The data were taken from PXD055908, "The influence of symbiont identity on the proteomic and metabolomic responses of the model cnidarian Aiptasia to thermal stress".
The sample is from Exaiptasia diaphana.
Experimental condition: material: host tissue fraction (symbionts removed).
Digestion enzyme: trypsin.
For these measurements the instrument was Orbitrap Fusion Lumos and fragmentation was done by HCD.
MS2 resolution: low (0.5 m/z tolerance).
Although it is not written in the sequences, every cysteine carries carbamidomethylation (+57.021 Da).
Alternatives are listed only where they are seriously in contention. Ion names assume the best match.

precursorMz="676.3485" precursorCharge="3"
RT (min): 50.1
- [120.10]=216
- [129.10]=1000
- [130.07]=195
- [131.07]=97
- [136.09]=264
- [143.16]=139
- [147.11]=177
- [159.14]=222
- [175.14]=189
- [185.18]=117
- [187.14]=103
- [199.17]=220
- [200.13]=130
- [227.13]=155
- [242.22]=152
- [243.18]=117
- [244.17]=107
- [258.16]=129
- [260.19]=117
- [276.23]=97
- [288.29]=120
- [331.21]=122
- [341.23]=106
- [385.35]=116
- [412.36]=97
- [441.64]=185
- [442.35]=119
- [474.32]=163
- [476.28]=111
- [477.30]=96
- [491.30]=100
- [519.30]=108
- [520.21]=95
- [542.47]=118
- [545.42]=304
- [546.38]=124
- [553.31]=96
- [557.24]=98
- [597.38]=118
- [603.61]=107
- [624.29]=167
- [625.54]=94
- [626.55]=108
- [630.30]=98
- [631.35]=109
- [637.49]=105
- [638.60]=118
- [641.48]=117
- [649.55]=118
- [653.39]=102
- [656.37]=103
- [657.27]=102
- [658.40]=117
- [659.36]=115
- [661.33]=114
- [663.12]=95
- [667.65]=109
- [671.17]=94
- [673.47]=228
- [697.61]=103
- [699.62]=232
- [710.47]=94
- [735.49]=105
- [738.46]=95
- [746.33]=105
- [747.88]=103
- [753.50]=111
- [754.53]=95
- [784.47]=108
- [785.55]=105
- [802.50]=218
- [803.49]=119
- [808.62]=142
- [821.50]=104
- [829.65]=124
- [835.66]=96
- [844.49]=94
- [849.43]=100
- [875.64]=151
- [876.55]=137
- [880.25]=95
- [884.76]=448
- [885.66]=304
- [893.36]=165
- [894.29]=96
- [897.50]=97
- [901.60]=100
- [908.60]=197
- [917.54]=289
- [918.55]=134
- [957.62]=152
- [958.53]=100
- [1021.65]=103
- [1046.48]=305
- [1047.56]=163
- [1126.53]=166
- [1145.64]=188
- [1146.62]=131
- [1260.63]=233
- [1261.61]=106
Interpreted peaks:
- 175.14: y(1)
- 288.29: y(2)
- 474.32: y(3)
- 545.42: y(4)
- 673.47: y(5)
- 802.50: y(6)
- 917.54: y(7)
- 1046.48: y(8)
- 1145.64: y(9)
- 1260.63: y(10)
- 699.62: y(11) 2+
- 829.65: y(13) 2+
- 957.62: y(15) 2+
- 242.22: b(2)
- 491.30: b(8) 2+
- 784.47: y(6)-H2O
- 884.76: y(14)-H2O 2+
- 120.10: imm(F)
- 159.14: imm(W)
- 546.38: y(4) isotope
- 803.49: y(6) isotope
- 918.55: y(7) isotope
- 1047.56: y(8) isotope
- 1146.62: y(9) isotope
- 1261.61: y(10) isotope
Rank 1: LKQFLHDVEDEQAWIR
Confidence: high, 99%
Mods: none | Molecular formula: C92H139N25O27 | Bond coverage: 14 of 15 | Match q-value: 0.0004 | Species: Exaiptasia diaphana | Precursor neutral mass: 2026.024 Da